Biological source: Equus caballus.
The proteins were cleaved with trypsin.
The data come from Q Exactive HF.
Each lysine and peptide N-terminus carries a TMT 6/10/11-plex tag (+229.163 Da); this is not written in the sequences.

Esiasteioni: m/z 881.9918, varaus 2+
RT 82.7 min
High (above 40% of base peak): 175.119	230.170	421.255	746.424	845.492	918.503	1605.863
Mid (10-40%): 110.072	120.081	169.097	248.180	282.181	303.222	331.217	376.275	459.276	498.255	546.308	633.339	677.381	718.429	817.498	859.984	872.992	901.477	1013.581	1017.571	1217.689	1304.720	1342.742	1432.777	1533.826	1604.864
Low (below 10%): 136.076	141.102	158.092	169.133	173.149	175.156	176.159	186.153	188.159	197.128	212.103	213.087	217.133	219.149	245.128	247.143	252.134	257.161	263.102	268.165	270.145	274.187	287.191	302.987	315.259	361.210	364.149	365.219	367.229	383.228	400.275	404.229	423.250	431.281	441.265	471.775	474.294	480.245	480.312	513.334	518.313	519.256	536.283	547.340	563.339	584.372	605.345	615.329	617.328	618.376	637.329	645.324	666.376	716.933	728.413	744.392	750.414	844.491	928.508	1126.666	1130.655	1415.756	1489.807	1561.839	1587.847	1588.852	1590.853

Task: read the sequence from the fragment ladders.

The precursor has m/z 881.9918 and charge 2+, which gives a neutral mass of 1761.969 Da.

y series, read from the C-terminus, beginning at water plus a proton (19.018):
y1 175.119: +156.101 = R
y2 274.187: +99.068 = V
y3 421.255: +147.068 = F
y4 536.283: +115.028 = D
y5 637.329: +101.046 = T
y6 750.414: +113.085 = L/I
y8 918.503: +168.089 = a mass that would fit A + P
y9 1017.571: +99.068 = V
y10 1130.655: +113.084 = L/I
y11 1217.689: +87.034 = S
y12 1304.720: +87.031 = S
y13 1432.777: +128.057 = Q
From the last y ion to the whole peptide (MH+): 330.20 = T with the terminal +229.16

b series from the N-terminal end, starting value H+ (1.007):
b1 331.217: +330.210 = T with the terminal +229.16
b2 459.276: +128.059 = Q
b3 546.308: +87.032 = S
b4 633.339: +87.031 = S
b5 746.424: +113.085 = L/I
b6 845.492: +99.068 = V
b8 1013.581: +168.089 = a mass that would fit A + P
b9 1126.666: +113.085 = L/I
b11 1342.742: +216.076 = a mass that would fit C + L/I, or D + T, or E + S
b12 1489.807: +147.065 = F
Remaining mass between the last b ion and MH+ - H2O: 255.16 = a mass that would fit R + V

That gives TQSSLV(168.089 Da)LTDFVR; these steps do not settle the rest. Any L could be I.

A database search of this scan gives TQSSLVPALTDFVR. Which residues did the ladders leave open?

168.089 Da is PA, whose residues add up to 168.090.
Peptide mass: 1761.983 Da (calculated).

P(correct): 99%
Fragment annotation:
  845.492 b6
  421.255 y3
  230.170 cleaved tag
  746.424 b5
  918.503 y8
  175.119 y1
  633.339 b4
  331.217 b1
  1304.720 y12
  459.276 b2
  303.222 a1
  1432.777 y13
  718.429 a5
  1017.571 y9
  169.097 int(PA)
  1217.689 y11
  120.081 imm. F
  498.255 int(PALTD)
  546.308 b3
  872.992 precursor-H2O(2+)
  1342.742 b11
  1013.581 b8
  817.498 a6
  282.181 int(PAL)
  901.477 y8-NH3
  1130.655 y10
  536.283 y4
  605.345 a4
  728.413 b5-H2O
  257.161 y2-NH3
  518.313 a3
  1415.756 y13-NH3
  158.092 y1-NH3
  404.229 y3-NH3
  431.281 a2
  615.329 b4-H2O
  645.324 int(PALTDF)
  219.149 int(FV-CO)
  141.102 int(PA-CO)
  274.187 y2
  637.329 y5
  364.149 int(TDF)
  383.228 int(PALT)
  1126.666 b9
  441.265 b2-H2O
  197.128 int(VP)
  519.256 y4-NH3
  750.414 y6
  1489.807 b12
  247.143 int(FV)
  268.165 int(VPA)
  263.102 int(DF)
  169.133 int(VP-CO)